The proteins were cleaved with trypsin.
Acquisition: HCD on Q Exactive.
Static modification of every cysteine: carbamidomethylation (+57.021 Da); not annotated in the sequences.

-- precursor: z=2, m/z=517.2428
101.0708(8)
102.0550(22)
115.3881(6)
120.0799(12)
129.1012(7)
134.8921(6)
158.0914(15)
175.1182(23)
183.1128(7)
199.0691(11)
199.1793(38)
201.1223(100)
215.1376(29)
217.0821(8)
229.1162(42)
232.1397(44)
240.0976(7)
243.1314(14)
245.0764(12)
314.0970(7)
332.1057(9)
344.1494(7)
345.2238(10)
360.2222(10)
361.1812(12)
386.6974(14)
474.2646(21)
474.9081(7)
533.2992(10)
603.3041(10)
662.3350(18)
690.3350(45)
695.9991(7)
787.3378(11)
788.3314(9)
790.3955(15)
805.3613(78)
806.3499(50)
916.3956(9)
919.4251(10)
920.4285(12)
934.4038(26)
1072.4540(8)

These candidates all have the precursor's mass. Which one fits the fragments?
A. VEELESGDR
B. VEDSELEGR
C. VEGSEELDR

Candidate B: VEDSELEGR.

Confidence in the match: 99%
Fragment ions: 201.12 -> a2 | 805.36 -> y7 | 690.34 -> y6 | 232.14 -> y2 | 229.12 -> b2 | 215.14 -> int(EL-28) | 934.40 -> y8 | 175.12 -> y1 | 102.06 -> Imm-E | 474.26 -> y4 | 158.09 -> y1-17 | 243.13 -> int(EL) | 245.08 -> int(ED) | 361.18 -> y3 | 199.07 -> int(SE-18) | 603.30 -> y5 | 332.11 -> int(EDS) | 788.33 -> y7-17 | 916.40 -> y8-18 | 217.08 -> int(SE) | 314.10 -> int(EDS-18) | 344.15 -> b3